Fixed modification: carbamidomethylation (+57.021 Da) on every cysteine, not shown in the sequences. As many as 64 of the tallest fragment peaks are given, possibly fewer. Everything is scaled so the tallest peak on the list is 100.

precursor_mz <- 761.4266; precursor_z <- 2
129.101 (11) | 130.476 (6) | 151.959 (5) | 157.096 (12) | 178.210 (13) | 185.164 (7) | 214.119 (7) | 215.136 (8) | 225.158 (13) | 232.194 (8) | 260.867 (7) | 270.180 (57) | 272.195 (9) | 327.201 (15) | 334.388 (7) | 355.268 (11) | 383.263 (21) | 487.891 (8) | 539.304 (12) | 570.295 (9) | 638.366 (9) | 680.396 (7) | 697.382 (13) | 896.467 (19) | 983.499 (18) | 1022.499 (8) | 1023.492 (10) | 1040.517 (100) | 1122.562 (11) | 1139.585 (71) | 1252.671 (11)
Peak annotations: y4 at 539.30, y5 +V at 638.37, y8 +GNS at 896.47, y9 +S at 983.50, y10 +G at 1040.52, y11 +V at 1139.59, y11 2+ at 570.30, y12 +I at 1252.67, b2 +GV at 157.10, b3 +L at 270.18, b4 +I at 383.26, y10-H2O at 1022.50, y10-NH3 at 1023.49, y11-NH3 at 1122.56, a2 at 129.10, a4 at 355.27
Candidate sequences: {"GVLIVGSGNSVHNLR": "secure"}
Formula: C65H112N22O20
Calculated monoisotopic mass: 1520.8423 Da
Mass error: -2.4 ppm
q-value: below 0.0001
From protein: Extradiol ring-cleavage dioxygenase, class III enzyme, subunit B (Fjoh_3243, A5FEW4)
Observed mass: 1520.839 Da

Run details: Origin (species): Flavobacterium johnsoniae UW101. Recorded for this sample: strain: UW101; material: soluble fraction; extract: SDS-PAGE gel bands, trypsin digest. Protease: trypsin. Measured on Orbitrap Fusion Lumos.